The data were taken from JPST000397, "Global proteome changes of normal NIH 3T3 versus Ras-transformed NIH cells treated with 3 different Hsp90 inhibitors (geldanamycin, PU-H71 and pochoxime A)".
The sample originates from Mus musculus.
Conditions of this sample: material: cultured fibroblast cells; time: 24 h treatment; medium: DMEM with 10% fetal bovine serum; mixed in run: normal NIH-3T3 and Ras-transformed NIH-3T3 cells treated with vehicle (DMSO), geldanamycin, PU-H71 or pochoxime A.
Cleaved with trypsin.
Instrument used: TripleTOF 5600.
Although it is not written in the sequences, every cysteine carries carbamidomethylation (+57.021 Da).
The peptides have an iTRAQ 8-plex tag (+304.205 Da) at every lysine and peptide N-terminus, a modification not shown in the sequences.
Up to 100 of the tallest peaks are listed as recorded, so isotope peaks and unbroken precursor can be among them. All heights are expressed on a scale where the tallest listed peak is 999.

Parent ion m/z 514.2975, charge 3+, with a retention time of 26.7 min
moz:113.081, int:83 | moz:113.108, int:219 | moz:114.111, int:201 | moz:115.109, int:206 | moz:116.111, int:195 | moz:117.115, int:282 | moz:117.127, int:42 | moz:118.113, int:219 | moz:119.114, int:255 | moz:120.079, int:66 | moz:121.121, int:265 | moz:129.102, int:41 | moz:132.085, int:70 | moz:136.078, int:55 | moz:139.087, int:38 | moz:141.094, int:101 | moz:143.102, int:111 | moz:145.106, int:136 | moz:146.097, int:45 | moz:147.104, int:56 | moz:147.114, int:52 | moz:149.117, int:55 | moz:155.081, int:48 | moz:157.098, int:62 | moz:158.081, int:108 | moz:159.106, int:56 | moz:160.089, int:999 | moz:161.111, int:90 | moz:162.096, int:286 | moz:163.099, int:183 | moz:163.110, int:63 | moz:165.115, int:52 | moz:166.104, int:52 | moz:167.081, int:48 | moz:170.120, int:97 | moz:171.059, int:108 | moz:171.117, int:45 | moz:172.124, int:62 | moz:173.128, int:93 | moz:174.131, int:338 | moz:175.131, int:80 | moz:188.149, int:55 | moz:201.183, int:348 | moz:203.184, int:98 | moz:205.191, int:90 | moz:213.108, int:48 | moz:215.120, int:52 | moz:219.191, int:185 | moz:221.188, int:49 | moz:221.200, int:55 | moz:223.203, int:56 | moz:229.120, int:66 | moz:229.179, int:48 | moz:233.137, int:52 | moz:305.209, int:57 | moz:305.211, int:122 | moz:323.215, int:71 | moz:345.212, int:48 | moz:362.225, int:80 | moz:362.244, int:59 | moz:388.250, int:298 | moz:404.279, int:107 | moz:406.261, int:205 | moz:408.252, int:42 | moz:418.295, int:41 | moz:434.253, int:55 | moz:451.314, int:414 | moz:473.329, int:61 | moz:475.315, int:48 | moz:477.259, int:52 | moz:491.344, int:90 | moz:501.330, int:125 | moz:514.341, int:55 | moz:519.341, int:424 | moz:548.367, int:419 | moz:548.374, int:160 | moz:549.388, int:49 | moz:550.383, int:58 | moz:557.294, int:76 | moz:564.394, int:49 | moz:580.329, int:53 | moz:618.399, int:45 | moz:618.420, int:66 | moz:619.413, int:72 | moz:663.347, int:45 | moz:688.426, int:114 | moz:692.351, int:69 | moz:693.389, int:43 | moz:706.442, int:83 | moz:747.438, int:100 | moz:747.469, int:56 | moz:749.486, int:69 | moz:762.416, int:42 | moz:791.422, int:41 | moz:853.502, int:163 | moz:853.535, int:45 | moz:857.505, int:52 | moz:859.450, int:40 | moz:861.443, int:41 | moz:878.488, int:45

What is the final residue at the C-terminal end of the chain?
K = lysine.

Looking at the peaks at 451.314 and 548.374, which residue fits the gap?
The residue mass of proline (P) is 97.053, which matches the gap of 97.060.

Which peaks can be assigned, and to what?
113.11,reporter ion
114.11,reporter ion
115.11,reporter ion
116.11,reporter ion
117.12,reporter ion
118.11,reporter ion
119.11,reporter ion
121.12,reporter ion
305.21,whole tag
406.26,b1
451.31,y1
491.34,a2
501.33,b2-H2O
519.34,b2
548.37,y2
618.42,b3
747.47,b4
878.49,b5

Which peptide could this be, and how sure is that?
TLVEMDPK
Confidence in the match: almost certain, 99%
Other contenders: none in contention

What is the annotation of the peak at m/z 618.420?
The peak at m/z 618.420 comes from b3, that is, the first 3 residues (TLV), charge 1+.

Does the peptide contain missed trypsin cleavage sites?
Zero missed sites.

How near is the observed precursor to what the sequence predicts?
The calculated m/z is 514.3003, so the error is -5.5 ppm.